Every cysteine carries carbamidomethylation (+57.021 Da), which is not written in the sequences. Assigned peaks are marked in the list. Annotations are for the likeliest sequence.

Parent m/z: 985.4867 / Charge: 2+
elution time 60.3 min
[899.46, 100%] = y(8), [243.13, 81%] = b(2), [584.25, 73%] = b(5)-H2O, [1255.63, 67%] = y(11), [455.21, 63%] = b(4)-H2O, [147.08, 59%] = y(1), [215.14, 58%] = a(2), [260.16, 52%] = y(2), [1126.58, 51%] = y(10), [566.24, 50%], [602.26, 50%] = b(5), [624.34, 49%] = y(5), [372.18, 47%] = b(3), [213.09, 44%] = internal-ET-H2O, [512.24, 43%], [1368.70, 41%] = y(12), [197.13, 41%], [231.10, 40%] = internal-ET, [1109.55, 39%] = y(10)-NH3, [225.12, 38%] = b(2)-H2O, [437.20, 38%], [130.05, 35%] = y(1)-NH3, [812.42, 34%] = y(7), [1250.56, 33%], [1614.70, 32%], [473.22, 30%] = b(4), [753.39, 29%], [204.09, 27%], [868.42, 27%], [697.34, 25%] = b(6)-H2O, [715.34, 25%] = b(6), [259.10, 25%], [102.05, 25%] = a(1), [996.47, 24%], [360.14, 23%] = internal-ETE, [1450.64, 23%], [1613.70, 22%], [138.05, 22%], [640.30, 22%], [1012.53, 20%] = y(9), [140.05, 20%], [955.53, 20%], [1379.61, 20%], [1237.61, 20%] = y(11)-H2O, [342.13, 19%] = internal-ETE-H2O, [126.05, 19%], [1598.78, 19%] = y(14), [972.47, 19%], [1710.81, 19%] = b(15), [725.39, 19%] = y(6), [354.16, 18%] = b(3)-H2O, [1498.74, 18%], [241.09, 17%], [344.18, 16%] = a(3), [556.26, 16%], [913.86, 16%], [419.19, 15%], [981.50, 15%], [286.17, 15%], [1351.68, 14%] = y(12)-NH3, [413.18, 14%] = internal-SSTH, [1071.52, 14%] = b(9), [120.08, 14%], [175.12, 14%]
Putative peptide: ELETEIENISSTHVQLQ (0.99)
Modifications: none; Mass error: -2.6 ppm; Bond coverage: 13 of 16; Protein match: Major antigen-like (LOC116302485, A0A6P8ILG1); Protein positions: 420-436; Order taken from the database: E1-L2, H13-Q15

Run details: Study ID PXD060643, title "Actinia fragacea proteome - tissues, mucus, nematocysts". The sample was obtained from Actinia fragacea. Recorded for this sample: extract: SDT buffer protein extract, trypsin digest. Protein digestion was performed with trypsin. Mass spectrometer: Q Exactive HF.